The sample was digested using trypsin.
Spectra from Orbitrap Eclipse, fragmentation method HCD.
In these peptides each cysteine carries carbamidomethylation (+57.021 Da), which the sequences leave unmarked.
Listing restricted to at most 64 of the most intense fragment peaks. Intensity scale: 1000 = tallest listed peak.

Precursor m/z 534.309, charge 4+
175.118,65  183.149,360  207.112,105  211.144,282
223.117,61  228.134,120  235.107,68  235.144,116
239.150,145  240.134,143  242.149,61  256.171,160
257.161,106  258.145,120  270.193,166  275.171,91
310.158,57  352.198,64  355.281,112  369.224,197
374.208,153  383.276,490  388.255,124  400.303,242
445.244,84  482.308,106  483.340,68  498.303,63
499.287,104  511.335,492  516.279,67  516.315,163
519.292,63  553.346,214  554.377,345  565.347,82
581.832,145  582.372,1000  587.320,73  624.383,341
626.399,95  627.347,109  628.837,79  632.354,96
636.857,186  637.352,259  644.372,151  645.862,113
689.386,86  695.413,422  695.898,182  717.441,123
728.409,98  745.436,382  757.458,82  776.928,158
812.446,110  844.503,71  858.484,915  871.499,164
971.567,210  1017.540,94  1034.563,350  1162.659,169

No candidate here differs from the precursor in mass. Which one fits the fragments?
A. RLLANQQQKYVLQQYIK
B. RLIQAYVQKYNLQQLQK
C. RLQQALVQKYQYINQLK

Candidate B, RLIQAYVQKYNLQQLQK.

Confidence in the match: 99%
Identified fragments:
internal-AY-28: 207.112
internal-VQ: 228.134
internal-AY: 235.107
internal-IQ: 242.149
b4^2+: 256.171
y2-18: 257.161
y2-17: 258.145
b2: 270.193
y2: 275.171
a3: 355.281
b3: 383.276
y3: 388.255
a4: 483.340
y4-18: 498.303
y4-17: 499.287
b4: 511.335
y4: 516.315
internal-YVQK: 519.292
a5: 554.377
b5-17: 565.347
y9^2+: 581.832
b5: 582.372
y5-17: 627.347
y10-17^2+: 637.352
y5: 644.372
y10^2+: 645.862
b11^2+: 689.386
a6: 717.441
b6-17: 728.409
b6: 745.436
y6: 757.458
y12^2+: 776.928
y13^2+: 812.446
b7: 844.503
y7: 871.499
y8-17: 1017.540
y8: 1034.563
y9: 1162.659